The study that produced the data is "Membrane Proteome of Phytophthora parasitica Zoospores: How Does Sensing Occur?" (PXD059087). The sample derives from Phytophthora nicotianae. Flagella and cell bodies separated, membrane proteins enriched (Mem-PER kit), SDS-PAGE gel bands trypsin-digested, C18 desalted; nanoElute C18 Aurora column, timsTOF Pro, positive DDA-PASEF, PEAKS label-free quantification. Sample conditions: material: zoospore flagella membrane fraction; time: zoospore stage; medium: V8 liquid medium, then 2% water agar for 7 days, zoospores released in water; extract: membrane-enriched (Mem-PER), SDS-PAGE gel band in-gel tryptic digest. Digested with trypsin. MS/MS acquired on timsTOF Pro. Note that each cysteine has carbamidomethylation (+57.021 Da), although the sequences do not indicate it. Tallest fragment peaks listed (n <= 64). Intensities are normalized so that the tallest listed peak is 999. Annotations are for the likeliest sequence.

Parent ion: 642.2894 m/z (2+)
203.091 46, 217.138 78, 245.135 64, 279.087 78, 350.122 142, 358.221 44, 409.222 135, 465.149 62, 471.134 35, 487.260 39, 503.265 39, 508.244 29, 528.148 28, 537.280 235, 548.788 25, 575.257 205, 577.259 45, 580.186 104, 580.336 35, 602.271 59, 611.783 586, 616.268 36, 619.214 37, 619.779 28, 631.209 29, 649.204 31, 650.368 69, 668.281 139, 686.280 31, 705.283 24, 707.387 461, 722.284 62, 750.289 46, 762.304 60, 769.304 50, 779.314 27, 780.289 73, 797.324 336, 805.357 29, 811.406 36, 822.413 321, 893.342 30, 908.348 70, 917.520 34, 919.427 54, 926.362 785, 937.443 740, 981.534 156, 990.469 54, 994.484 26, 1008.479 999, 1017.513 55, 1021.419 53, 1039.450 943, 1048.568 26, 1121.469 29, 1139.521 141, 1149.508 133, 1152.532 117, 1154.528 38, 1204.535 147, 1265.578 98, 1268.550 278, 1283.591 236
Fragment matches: 508.24 -> y4, 668.28 -> y5, 797.32 -> y6, 926.36 -> y7, 1039.45 -> y8, 1152.53 -> y9, 245.14 -> b2, 358.22 -> b3, 487.26 -> b4, 779.31 -> y6-H2O, 780.29 -> y6-NH3, 908.35 -> y7-H2O, 1021.42 -> y8-H2O, 217.14 -> a2
Likeliest peptide: MLIEQ[Deamidated]CTEMK 0.99
Mods: deamidation on Q5
Mass error: +2.7 ppm
Cleavages seen: 6 of 9
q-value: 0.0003
Order taken from the database: T7-K10